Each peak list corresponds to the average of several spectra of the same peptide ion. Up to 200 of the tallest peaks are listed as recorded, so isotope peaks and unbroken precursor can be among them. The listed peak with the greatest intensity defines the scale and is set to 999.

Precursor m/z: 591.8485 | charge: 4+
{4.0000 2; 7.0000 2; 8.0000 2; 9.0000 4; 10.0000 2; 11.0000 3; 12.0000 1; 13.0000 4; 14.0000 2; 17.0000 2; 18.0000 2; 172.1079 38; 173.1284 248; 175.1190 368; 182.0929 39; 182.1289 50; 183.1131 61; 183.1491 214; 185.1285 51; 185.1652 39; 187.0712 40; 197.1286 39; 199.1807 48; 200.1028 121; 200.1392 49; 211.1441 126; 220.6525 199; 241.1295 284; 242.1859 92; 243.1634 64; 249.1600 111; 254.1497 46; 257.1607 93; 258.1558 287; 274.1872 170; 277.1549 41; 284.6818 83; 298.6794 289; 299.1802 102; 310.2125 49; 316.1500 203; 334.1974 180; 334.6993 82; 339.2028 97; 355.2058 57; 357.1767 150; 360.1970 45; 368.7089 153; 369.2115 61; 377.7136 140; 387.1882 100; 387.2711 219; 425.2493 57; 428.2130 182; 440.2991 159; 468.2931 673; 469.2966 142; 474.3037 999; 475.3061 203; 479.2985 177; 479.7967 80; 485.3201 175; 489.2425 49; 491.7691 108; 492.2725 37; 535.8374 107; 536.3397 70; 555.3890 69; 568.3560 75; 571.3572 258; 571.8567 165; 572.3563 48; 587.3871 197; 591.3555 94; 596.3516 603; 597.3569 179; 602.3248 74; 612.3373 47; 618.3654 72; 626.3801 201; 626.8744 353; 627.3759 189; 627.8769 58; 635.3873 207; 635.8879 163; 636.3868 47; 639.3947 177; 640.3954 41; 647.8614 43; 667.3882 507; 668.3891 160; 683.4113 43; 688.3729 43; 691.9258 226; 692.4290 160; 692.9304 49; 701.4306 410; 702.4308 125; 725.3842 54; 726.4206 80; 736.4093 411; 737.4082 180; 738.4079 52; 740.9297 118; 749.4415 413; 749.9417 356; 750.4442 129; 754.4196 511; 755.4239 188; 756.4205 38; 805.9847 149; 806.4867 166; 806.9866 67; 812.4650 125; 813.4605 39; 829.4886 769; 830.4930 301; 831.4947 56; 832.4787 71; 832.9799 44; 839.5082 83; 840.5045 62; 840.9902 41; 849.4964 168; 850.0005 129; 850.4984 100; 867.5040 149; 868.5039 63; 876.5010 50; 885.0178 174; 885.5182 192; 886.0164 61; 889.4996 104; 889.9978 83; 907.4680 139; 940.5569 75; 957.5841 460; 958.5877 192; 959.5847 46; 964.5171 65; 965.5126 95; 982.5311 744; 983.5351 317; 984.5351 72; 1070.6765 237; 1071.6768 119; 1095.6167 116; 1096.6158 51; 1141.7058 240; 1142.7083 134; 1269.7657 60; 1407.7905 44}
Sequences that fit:
  TRPIQASLDLQALKQNLSIVR 99%
Modifications: none | Calculated monoisotopic mass: 2363.3649 Da | Matched intensity: 91% | Protein match: Alanine racemase, catabolic (dadX, P29012) | Protein positions: 2-22 | Organism: Escherichia coli | Order taken from the database: T1-R2
Peak assignments: y4 474.3037, y7 829.4886, b9 982.5311, b4 468.2931, b5 596.3516, b7 754.4196, b6 667.3882, y8 957.5841, y13(2+) 749.4415, b7-18 736.4093, y6 701.4306, y1 175.1190, y13(2+) M+1 749.9417, y11-17(2+) 626.8744, b9 M+1 983.5351, y7 M+1 830.4930, b5(2+) 298.6794, b2 258.1558, b2-17 241.1295, y10(2+) 571.3572, y10 1141.7058, y9 1070.6765, y12(2+) 691.9258, y3 387.2711, internal-PI-28 183.1491, y11(2+) 635.3873, y4 M+1 475.3061, internal-SLD 316.1500, y11-18(2+) 626.3801, y5 587.3871, y16(2+) M+1 885.5182, y8 M+1 958.5877, y11-17(2+) M+1 627.3759, b7 M+1 755.4239, internal-DLQA 428.2130, b7-18 M+1 737.4082, b6(2+) 334.1974, b5 M+1 597.3569, y8(2+) 479.2985, a6 639.3947, y16(2+) 885.0178, y2 274.1872, y15(2+) 849.4964, y14(2+) M+1 806.4867, y10(2+) M+1 571.8567, y11(2+) M+1 635.8879, b6 M+1 668.3891, y12(2+) M+1 692.4290, a4 440.2991, b7-18(2+) 368.7089, internal-DLQ 357.1767, y14(2+) 805.9847, b8 867.5040, b4 M+1 469.2966, b7(2+) 377.7136, y10 M+1 1142.7083, y15(2+) M+1 850.0005, y13(2+) M+2 750.4442, internal-PI 211.1441, y6 M+1 702.4308, y7-17 812.4650, internal-QA 200.1028, y9 M+1 1071.6768, y13-17(2+) 740.9297, b10 1095.6167, b9(2+) 491.7691, y9(2+) 535.8374, b16(2+) 889.4996, b5(2+) M+1 299.1802, internal-ASLD 387.1882, y15(2+) M+2 850.4984, internal-PIQ 339.2028, b9-17 965.5126, y2-17 257.1607, internal-LK 242.1859, a8 839.5082, b16(2+) M+1 889.9978, b6(2+) M+1 334.6993, y8(2+) M+1 479.7967, a7 726.4206, y8-17 940.5569, a5 568.3560, b9 M+2 984.5351, b15(2+) 832.4787, y9(2+) M+1 536.3397, y14(2+) M+2 806.9866, b9-18 964.5171, b8 M+1 868.5039, a8 M+1 840.5045, b7-18(2+) M+1 369.2115, y16(2+) M+2 886.0164, y11 1269.7657, y11-17(2+) M+2 627.8769, b3 355.2058, b8-18(2+) 425.2493, y7 M+2 831.4947, b7-18 M+2 738.4079, internal-AL 185.1285, b10 M+1 1096.6158, y16-17(2+) 876.5010, y12(2+) M+2 692.9304, y10(2+) M+2 572.3563, y11(2+) M+2 636.3868, b11(2+) 612.3373, y8 M+2 959.5847, b15(2+) M+1 832.9799, b13 1407.7905, b12(2+) 647.8614, a6 M+1 640.3954, y15-17(2+) 840.9902, y7-17 M+1 813.4605, internal-QA-28 172.1079, b7 M+2 756.4205, b9(2+) M+1 492.2725

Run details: Sample origin: Escherichia coli. Precursors were fragmented using HCD.